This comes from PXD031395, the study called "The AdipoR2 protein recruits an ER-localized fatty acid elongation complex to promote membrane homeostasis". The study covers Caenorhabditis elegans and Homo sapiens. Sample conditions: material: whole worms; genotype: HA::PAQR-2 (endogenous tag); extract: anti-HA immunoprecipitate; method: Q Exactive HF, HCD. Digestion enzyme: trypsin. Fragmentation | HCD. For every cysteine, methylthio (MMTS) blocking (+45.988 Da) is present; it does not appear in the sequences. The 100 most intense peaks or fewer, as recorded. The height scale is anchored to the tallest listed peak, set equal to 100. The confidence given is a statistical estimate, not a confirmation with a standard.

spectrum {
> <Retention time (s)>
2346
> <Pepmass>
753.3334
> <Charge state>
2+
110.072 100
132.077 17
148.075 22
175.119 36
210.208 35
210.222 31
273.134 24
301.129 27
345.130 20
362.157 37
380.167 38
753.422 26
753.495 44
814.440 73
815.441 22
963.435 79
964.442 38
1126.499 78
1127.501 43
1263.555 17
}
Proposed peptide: NQHYCPTVNVER (confidence 90%)
Mods: only the fixed ones | Chemical formula: C62H96N20O20S2 | Protein: Large ribosomal subunit protein uL15 (rpl-27a, Q9BKU5) | Species: Caenorhabditis elegans | Precursor neutral mass: 1504.652 Da | Stretches of unproven order: N1-Q2, P6-E11
Peak annotations: H immonium (110.072) | y1 (175.119) | int(HY-28) (273.134) | int(HY) (301.129) | b3-18 (362.157) | b3 (380.167) | y7 (814.440) | y7 isotope (815.441) | y8 (963.435) | y8 isotope (964.442) | y9 (1126.499) | y9 isotope (1127.501) | y10 (1263.555)